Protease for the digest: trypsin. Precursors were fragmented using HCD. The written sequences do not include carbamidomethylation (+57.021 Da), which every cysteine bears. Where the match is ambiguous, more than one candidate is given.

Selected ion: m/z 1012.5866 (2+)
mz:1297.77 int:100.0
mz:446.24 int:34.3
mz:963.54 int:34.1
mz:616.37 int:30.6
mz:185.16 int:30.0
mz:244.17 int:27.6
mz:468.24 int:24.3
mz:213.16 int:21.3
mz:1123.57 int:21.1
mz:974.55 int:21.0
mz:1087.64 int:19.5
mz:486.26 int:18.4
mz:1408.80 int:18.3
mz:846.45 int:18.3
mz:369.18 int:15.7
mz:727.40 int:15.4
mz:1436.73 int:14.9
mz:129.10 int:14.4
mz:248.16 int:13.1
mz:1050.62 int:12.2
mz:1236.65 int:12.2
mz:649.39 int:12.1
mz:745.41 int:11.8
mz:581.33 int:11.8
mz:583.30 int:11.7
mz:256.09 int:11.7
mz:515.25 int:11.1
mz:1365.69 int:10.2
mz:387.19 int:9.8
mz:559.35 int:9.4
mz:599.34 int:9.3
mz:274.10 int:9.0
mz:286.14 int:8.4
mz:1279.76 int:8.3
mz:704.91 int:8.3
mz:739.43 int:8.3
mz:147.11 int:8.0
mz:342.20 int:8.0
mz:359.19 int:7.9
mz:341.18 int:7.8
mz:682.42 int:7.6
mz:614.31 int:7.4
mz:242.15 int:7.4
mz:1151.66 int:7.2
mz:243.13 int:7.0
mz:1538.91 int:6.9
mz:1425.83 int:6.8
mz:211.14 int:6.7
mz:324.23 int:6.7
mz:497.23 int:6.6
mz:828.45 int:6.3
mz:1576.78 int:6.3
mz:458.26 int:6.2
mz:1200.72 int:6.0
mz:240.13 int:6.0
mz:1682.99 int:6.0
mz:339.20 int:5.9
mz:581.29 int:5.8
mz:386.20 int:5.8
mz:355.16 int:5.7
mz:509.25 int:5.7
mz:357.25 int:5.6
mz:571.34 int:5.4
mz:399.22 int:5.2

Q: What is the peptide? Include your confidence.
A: VIEGSLQPIIKTEGPTLTK, 99%

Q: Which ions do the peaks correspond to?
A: 147.11 y1, 248.16 y2, 559.35 y5, 616.37 y6, 745.41 y7, 846.45 y8, 974.55 y9, 1087.64 y10, 1200.72 y11, 1297.77 y12, 649.39 y12^2+, 1425.83 y13, 1538.91 y14, 213.16 b2, 342.20 b3, 399.22 b4, 486.26 b5, 599.34 b6, 727.40 b7, 1050.62 b10, 1279.76 b12, 1408.80 b13, 704.91 b13^2+, 129.10 y1-H2O, 828.45 y8-H2O, 468.24 b5-H2O, 581.33 b6-H2O, 185.16 a2, 458.26 a5, 571.34 a6, 211.14 internal PI, 242.15 internal LQ, 243.13 internal IE, 256.09 internal EGS-H2O, 274.10 internal EGS, 324.23 internal PII, 339.20 internal LQP, 341.18 internal KTE-H2O, 359.19 internal KTE, 386.20 internal GSLQ, 387.19 internal IEGS, 682.42 internal PIIKTE

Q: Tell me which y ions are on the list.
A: y1, y2, y5, y6, y7, y8, y9, y10, y11, y12, y13 and y14.

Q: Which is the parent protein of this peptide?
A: Periostin (POSTN, Q15063), residues 684 to 702.

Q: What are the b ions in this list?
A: b2, b3, b4, b5, b6, b7, b10, b12 and b13.